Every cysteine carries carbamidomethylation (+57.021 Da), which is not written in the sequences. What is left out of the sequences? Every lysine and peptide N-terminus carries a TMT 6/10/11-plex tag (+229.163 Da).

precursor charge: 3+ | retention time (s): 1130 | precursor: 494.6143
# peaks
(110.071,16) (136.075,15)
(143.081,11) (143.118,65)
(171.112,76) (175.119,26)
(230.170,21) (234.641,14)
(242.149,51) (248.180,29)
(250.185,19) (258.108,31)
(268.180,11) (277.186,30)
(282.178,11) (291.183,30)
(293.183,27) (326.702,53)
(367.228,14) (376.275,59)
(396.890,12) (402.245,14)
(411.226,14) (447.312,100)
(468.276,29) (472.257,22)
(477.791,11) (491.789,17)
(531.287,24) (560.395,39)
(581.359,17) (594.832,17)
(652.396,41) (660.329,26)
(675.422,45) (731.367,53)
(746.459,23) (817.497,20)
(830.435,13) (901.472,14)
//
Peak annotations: 175.12 = y1+, 402.25 = y3+, 531.29 = y4+, 660.33 = y5+, 731.37 = y6+, 830.44 = y7+, 901.47 = y8+, 367.23 = b1+, 468.28 = b2+, 234.64 = b2++, 581.36 = b3+, 291.18 = b3++, 652.40 = b4+, 326.70 = b4++, 282.18 = b3-H2O++, 242.15 = internal AVA, 110.07 = imm(H), 230.17 = whole tag
Hits:
* HTLAVAEEVQR: very strong, 99%
Chemical formula: C61[13C]4H109N18[15N]O20; Backbone bonds with an ion: 9 of 10; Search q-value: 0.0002; Stretches of unproven order: V9-Q10

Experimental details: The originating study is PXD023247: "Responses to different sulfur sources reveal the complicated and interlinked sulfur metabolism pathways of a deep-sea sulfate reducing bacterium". Sample organism: Oceanidesulfovibrio marinus. The protein sample was treated with trypsin for digestion. Instrument = Q Exactive Plus; fragmentation = HCD.